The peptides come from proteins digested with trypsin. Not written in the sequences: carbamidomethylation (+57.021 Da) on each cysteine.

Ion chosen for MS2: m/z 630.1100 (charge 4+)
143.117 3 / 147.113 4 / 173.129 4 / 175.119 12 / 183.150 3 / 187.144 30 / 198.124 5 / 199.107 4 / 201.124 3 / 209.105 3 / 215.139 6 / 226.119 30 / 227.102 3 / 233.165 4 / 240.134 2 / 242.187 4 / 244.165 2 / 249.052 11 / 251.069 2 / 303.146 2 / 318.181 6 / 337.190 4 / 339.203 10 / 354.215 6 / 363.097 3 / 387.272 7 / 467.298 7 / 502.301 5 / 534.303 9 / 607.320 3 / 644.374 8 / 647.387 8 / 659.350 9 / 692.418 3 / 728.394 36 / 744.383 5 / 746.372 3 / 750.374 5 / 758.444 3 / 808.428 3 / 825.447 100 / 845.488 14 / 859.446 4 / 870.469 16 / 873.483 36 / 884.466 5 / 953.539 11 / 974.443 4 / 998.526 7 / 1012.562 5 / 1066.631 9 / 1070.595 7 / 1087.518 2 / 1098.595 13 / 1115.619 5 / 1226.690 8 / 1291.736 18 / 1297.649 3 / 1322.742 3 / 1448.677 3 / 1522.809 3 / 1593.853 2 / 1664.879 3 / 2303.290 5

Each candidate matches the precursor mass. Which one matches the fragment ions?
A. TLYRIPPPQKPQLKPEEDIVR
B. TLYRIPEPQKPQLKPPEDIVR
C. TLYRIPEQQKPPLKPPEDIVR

(B)
Compare the matched b and y ions: 11 for A, 15 for B and 13 for C.

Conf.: 99%
Peak labels:
175.119  y(1)
187.144  a(2)
198.124  PQ-CO internal
199.107  PE-CO internal
215.139  b(2)
226.119  PQ internal
227.102  PE internal
242.187  LK internal
339.203  PQL internal
354.215  PQK internal
387.272  y(3)
467.298  KPQL internal
502.301  y(4)
534.303  b(4)
647.387  b(5)
728.394  y(6)
808.428  y(7)-NH3
825.447  y(7)
845.488  a(7)
873.483  b(7)
953.539  y(8)
1066.631  y(9)
1070.595  a(9)
1098.595  b(9)
1226.690  b(10)
1291.736  y(11)
2303.290  y(19)
Further peaks fit a co-eluting peptide: HALLEADVAAHQDRIDGITIQAR, charge 4, m/z 629.09; its peaks: b(2) 209.105, b(7) 750.374, y(13) 1522.809, y(14) 1593.853, y(15) 1664.879